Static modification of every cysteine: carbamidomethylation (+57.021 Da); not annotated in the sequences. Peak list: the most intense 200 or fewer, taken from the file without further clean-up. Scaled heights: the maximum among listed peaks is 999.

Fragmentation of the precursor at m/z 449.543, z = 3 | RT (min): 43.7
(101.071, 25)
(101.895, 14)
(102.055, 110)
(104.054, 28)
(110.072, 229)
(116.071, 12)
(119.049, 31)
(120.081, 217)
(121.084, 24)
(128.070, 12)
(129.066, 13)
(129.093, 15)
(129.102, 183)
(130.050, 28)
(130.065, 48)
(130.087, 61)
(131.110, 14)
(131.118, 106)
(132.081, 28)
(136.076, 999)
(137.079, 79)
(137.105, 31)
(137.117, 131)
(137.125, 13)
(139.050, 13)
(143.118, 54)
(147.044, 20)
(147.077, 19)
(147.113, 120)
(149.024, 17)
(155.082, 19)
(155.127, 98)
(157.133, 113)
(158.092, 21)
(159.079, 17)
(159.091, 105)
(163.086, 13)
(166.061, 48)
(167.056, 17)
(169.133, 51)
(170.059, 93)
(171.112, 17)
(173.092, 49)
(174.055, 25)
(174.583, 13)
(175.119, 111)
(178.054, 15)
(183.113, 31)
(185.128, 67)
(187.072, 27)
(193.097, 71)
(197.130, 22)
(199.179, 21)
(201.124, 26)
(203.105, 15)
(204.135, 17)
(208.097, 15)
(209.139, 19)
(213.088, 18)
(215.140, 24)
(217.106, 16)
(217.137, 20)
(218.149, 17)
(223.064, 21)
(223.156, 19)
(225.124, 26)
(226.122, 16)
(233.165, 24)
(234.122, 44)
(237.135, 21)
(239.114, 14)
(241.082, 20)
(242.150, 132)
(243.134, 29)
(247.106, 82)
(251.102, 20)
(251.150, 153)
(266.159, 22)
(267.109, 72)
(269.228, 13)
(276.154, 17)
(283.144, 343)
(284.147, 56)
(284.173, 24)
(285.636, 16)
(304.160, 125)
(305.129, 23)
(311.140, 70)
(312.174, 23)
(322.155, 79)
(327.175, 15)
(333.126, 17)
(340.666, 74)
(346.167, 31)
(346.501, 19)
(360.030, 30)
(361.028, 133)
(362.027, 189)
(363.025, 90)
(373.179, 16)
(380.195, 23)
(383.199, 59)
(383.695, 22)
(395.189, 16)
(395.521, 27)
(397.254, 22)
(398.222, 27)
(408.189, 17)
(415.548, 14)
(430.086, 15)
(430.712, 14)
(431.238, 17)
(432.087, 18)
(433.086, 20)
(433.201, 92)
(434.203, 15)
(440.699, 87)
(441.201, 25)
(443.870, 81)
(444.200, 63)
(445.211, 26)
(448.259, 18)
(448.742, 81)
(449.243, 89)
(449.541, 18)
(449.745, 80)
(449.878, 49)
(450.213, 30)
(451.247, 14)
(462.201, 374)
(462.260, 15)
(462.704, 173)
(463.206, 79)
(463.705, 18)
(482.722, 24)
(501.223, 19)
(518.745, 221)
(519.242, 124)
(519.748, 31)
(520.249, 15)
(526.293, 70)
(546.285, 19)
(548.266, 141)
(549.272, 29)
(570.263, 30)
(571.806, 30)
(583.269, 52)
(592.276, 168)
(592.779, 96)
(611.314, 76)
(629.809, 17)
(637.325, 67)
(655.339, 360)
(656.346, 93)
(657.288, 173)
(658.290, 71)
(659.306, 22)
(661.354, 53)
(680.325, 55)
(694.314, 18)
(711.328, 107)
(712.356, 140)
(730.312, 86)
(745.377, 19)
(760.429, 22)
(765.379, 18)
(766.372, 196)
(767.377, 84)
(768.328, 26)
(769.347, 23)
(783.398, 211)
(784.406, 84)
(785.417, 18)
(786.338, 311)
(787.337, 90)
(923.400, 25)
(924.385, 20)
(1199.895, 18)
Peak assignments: {"175.119": "y1+ +R", "304.160": "y2+ +E", "433.201": "y3+ +E", "217.106": "y3++", "570.263": "y4+ +H", "285.636": "y4++", "657.288": "y5+ +S", "786.338": "y6+ +Q(+0.98)", "923.400": "y7+ +H", "462.201": "y7++", "518.745": "y8++ +L", "346.167": "y8+++", "592.276": "y9++ +F", "395.189": "y9+++", "311.140": "b2+ +YF", "158.092": "y1-NH3+", "208.097": "y3-H2O++", "768.328": "y6-H2O+", "583.269": "y9-H2O++", "283.144": "a2+", "443.870": "parent-NH3+++", "449.541": "parent+++", "223.156": "int(LH-CO)", "239.114": "int(HQ(+0.98)-CO)", "251.150": "int(LH)", "267.109": "int(HQ(+0.98))", "380.195": "int(LHQ(+0.98))", "398.222": "int(FLH)", "102.055": "Imm-E", "110.072": "Imm-H", "120.081": "Imm-F", "136.076": "Imm-Y", "121.084": "Imm-F isotope", "137.079": "Imm-Y isotope", "284.147": "a2+ isotope", "346.501": "y8+++ isotope", "434.203": "y3+ isotope", "462.704": "y7++ isotope", "463.206": "y7++ 2nd isotope", "463.705": "y7++ 3rd isotope", "519.242": "y8++ isotope", "519.748": "y8++ 2nd isotope", "520.249": "y8++ 3rd isotope", "592.779": "y9++ isotope", "658.290": "y5+ isotope", "787.337": "y6+ isotope"}
Proposed sequence: YFLHQ(+0.98)SHEER
ID confidence: high, 99%
Lower-ranked matches: none
Chemical formula: C60H83N17O19
Monoisotopic mass: 1345.6051 Da
Cleavages seen: 9 of 9
Protein match: Ferritin heavy chain (FTH1, P02794)
Measured neutral mass: 1345.607 Da
Order not shown by the fragments: none

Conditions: The sample derives from Homo sapiens. Experimental condition: material: FFPE prostate tissue; extract: whole cell protein extract; method: super-SILAC spike-in, SAX fractionation, Q Exactive. Digestion: trypsin. The experiment used HCD for fragmentation.